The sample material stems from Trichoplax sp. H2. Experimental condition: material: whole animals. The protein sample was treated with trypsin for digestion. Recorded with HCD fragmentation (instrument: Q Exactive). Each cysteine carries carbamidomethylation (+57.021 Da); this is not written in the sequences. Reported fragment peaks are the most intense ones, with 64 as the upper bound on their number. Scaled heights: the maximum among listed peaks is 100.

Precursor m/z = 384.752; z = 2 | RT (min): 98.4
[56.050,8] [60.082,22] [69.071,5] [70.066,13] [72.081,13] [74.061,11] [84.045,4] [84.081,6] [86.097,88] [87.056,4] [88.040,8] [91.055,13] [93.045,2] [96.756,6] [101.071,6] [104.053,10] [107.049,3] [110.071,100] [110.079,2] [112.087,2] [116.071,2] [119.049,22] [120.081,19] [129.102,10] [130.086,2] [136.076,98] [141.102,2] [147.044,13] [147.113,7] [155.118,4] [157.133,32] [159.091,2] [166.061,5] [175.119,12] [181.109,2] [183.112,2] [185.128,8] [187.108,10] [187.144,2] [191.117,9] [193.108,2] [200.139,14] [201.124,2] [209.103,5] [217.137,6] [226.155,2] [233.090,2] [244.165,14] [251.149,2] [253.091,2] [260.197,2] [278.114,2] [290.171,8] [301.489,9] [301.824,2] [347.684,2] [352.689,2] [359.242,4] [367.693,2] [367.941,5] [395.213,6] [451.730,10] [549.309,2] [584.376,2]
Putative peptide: AIQVLPK, 0.65; something else, 0.35
Neutral mass: 767.489 Da
Ion assignments: P immonium = 70.07 | V immonium = 72.08 | Q-NH3 immonium = 84.05 | K-NH3 immonium = 84.08 | L/I immonium = 86.10 | Q immonium = 101.07 | y1-H2O = 129.10 | y1-NH3 = 130.09 | y1 = 147.11 | a2 = 157.13 | b2 = 185.13 | y2-H2O = 226.16 | y2 = 244.17 | y5 = 584.38